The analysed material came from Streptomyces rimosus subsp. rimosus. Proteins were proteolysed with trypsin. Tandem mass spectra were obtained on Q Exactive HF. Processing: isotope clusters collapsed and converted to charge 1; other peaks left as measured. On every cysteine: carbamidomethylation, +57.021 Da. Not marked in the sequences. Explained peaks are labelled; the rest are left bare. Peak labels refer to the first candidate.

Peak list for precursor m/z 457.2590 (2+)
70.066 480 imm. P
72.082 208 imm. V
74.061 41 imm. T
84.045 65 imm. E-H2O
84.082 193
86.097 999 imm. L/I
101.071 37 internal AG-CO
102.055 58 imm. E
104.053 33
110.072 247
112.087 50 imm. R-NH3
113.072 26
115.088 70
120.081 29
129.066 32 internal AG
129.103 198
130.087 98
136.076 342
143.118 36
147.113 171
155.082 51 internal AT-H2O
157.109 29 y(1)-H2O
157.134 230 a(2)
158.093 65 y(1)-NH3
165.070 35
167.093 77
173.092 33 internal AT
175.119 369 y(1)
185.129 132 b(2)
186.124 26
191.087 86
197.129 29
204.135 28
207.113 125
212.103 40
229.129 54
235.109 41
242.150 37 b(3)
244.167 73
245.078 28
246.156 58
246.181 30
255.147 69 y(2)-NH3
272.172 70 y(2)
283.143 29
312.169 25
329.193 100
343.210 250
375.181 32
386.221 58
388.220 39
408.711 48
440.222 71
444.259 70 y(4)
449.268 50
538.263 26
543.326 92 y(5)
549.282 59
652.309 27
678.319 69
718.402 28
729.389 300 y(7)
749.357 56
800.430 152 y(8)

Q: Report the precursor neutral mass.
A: 912.503 Da, found by subtracting 1.00728 from the m/z and multiplying the difference by 2.

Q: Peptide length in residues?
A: It has 9 residues.

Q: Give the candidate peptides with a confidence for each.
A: {"IAGEVATPR": 0.98}

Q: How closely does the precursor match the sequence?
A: By calculation the m/z is 457.2587, which means an error of +0.6 ppm.